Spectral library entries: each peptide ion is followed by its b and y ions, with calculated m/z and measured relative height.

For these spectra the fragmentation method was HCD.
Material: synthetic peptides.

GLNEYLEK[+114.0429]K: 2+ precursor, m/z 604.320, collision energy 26
147.113 | 180 y1+
171.113 | 330 b2+
285.156 | 330 b3+
389.251 | 430 y2+
397.724 | 20 y5++
414.198 | 280 b4+
462.245 | 70 y6++
518.293 | 550 y3+
519.267 | 690 y7++
575.809 | 220 y8++
577.262 | 130 b5+
631.377 | 860 y4+
690.346 | 60 b6+
794.441 | 1000 y5+
819.388 | 30 b7+
923.483 | 410 y6+
1037.526 | 440 y7+
1061.526 | 50 b8+

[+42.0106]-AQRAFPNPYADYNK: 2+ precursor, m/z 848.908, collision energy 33
147.113 | 140 y1+
242.114 | 40 b2+
261.156 | 350 y2+
398.215 | 110 b3+
414.212 | 70 b7++
424.219 | 270 y3+
462.738 | 60 b8++
469.252 | 120 b4+
539.246 | 170 y4+
544.270 | 20 b9++
610.283 | 130 y5+
616.320 | 540 b5+
713.373 | 40 b6+
773.346 | 20 y6+
827.416 | 1000 b7+
870.399 | 140 y7+
924.469 | 30 b8+
984.442 | 20 y8+
1081.495 | 90 y9+
1087.532 | 130 b9+
1158.569 | 120 b10+
1228.563 | 20 y10+
1273.596 | 610 b11+
1436.659 | 50 b12+
1550.702 | 40 b13+

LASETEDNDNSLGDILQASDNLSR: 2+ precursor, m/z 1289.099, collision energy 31
175.119 | 210 y1+
185.128 | 120 b2+
262.151 | 330 y2+
272.160 | 80 b3+
375.235 | 140 y3+
401.203 | 60 b4+
489.278 | 600 y4+
502.251 | 50 b5+
604.305 | 270 y5+
631.293 | 40 b6+
691.337 | 770 y6+
746.320 | 90 b7+
762.374 | 1000 y7+
860.363 | 30 b8+
890.433 | 720 y8+
975.390 | 70 b9+
1003.517 | 670 y9+
1089.433 | 30 b10+
1116.601 | 280 y10+
1176.465 | 30 b11+
1231.628 | 140 y11+
1288.649 | 590 y12+
1401.733 | 180 y13+
1461.598 | 20 b14+
1488.765 | 150 y14+
1574.682 | 10 b15+
1602.808 | 100 y15+
1717.835 | 60 y16+
1815.824 | 10 b17+
1831.878 | 50 y17+
1946.905 | 50 y18+

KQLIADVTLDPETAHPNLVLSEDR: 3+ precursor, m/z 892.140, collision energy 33
175.119 | 240 y1+
257.161 | 100 b2+
290.146 | 120 y2+
370.245 | 160 b3+
419.188 | 10 y3+
483.329 | 120 b4+
506.221 | 80 y4+
521.780 | 40 y9++
554.366 | 50 b5+
590.309 | 70 y10++
619.305 | 110 y5+
625.828 | 10 y11++
669.393 | 80 b6+
676.352 | 60 y12++
718.373 | 100 y6+
768.461 | 60 b7+
789.400 | 750 y14++
831.457 | 40 y7+
846.913 | 90 y15++
869.509 | 40 b8+
903.455 | 50 y16++
945.500 | 70 y8+
953.979 | 90 y17++
1003.513 | 60 y18++
1042.553 | 1000 y9+
1061.027 | 60 y19++
1096.545 | 80 y20++
1097.620 | 150 b10+
1153.087 | 30 y21++
1179.612 | 160 y10+
1209.629 | 30 y22++
1250.649 | 50 y11+
1351.696 | 50 y12+
1577.792 | 20 y14+

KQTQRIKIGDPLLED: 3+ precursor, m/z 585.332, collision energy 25
134.045 | 80 y1+
263.087 | 210 y2+
376.171 | 90 y3+
584.844 | 220 b10++
586.308 | 50 y5+
633.370 | 30 b11++
689.912 | 670 b12++
746.454 | 1000 b13++
749.417 | 20 y13++
755.452 | 30 b6+
810.975 | 140 b14++
813.446 | 50 y14++

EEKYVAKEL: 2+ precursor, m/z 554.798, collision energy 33
132.102 | 537 y1+
259.092 | 268 b2+
261.145 | 268 y2+
387.187 | 219 b3+
389.239 | 951 y3+
424.729 | 122 b7++
425.755 | 537 y7++
460.277 | 927 y4+
489.251 | 683 b8++
490.277 | 146 y8++
550.251 | 610 b4+
559.345 | 659 y5+
649.319 | 439 b5+
720.356 | 390 b6+
722.408 | 1000 y6+
848.451 | 219 b7+
850.503 | 537 y7+
977.494 | 146 b8+
979.546 | 49 y8+

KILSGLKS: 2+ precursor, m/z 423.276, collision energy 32
106.050 | 80 y1+
234.145 | 480 y2+
242.186 | 240 b2+
347.229 | 80 y3+
355.270 | 80 b3+
404.250 | 200 y4+
491.282 | 400 y5+
499.324 | 200 b5+
604.366 | 1000 y6+
612.408 | 280 b6+
717.451 | 320 y7+

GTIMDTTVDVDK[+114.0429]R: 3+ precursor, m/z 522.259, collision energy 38
159.076 | 150 b2+
175.119 | 160 y1+
272.160 | 30 b3+
373.693 | 10 y5++
417.257 | 940 y2+
423.227 | 10 y6++
518.228 | 10 b5+
532.284 | 370 y3+
631.352 | 360 y4+
746.379 | 1000 y5+
845.448 | 360 y6+
946.495 | 180 y7+
1047.543 | 90 y8+
1162.570 | 110 y9+
1293.610 | 20 y10+

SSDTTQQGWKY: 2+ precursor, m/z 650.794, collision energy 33
175.071 | 480 b2+
182.081 | 410 y1+
290.098 | 230 b3+
310.176 | 1000 y2+
391.146 | 190 b4+
492.194 | 50 b5+
496.255 | 160 y3+
553.277 | 450 y4+
560.257 | 330 b10++
681.336 | 230 y5+
805.332 | 50 b8+
809.394 | 250 y6+
910.442 | 510 y7+
1011.489 | 330 y8+
1126.516 | 300 y9+

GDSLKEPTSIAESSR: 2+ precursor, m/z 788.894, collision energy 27
175.119 | 20 y1+
260.088 | 100 b3+
349.183 | 70 y3+
373.172 | 120 b4+
474.243 | 10 y9++
478.226 | 20 y4+
501.267 | 80 b5+
549.263 | 60 y5+
602.812 | 210 y11++
630.309 | 440 b6+
659.354 | 60 y12++
662.347 | 20 y6+
702.870 | 280 y13++
727.362 | 20 b7+
749.379 | 60 y7+
760.384 | 20 y14++
850.427 | 20 y8+
947.479 | 1000 y9+
1076.522 | 470 y10+
1204.617 | 120 y11+
1228.606 | 20 b12+

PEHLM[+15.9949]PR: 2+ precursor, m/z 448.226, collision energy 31
175.119 | 180 y1+
227.103 | 120 b2+
272.172 | 190 y2+
335.179 | 1000 y5++
364.162 | 130 b3+
399.700 | 190 y6++
419.207 | 370 y3+
532.291 | 440 y4+
669.350 | 490 y5+
798.393 | 150 y6+